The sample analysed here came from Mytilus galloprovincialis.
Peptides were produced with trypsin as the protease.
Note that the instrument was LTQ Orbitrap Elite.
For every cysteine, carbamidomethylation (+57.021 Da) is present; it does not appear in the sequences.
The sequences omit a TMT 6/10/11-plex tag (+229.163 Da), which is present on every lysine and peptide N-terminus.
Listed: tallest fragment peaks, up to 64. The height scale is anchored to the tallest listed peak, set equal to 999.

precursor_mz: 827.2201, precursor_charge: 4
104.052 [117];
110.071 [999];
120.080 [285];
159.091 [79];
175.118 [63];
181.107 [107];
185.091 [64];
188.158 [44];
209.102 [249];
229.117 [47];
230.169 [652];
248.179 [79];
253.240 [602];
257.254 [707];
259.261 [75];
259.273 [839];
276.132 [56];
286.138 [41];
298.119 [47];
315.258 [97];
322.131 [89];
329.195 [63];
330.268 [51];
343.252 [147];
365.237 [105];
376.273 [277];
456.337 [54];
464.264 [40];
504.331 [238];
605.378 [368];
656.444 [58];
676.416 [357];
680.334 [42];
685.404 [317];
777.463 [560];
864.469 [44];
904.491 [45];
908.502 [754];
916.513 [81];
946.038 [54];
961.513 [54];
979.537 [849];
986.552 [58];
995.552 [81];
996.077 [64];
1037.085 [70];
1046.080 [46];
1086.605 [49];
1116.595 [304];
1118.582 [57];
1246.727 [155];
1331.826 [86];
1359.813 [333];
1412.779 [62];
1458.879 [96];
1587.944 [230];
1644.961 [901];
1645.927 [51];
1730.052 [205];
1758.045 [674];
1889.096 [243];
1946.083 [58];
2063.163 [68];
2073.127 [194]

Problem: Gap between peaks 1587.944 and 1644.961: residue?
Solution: They sit 57.017 apart, and that matches glycine (G) (residue mass 57.021).

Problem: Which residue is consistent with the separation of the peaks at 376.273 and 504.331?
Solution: Gap 128.058: glutamine (Q), residue mass 128.059.

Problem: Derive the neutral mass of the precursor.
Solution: The expression (m/z − 1.00728) × 4 evaluates to 3304.851 Da.

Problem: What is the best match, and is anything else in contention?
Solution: IINDKFGIVEGLMTTVHAMTATQK (secure)

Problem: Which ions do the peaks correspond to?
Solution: 104.052: imm M, 110.071: imm H, 120.080: imm F, 181.107: int. HA-CO, 209.102: int. HA, 229.117: int. VE, 230.169: intact tag, 286.138: int. VEG, 315.258: a1, 343.252: b1, 376.273: y1, 456.337: b2, 504.331: y2, 605.378: y3, 676.416: y4, 685.404: b4, 777.463: y5, 908.502: y6, 979.537: y7, 1037.085: b15-H2O²⁺, 1116.595: y8, 1587.944: b10, 1644.961: b11, 1730.052: a12, 1758.045: b12, 1889.096: b13

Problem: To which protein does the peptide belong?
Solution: Glyceraldehyde-3-phosphate dehydrogenase (MGAL_10B004219, A0A8B6DZ81), residues 161 to 184 (other genes whose proteins hold it: 1).

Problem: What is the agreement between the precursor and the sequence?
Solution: The calculated m/z is 827.2197, so the error is +0.5 ppm.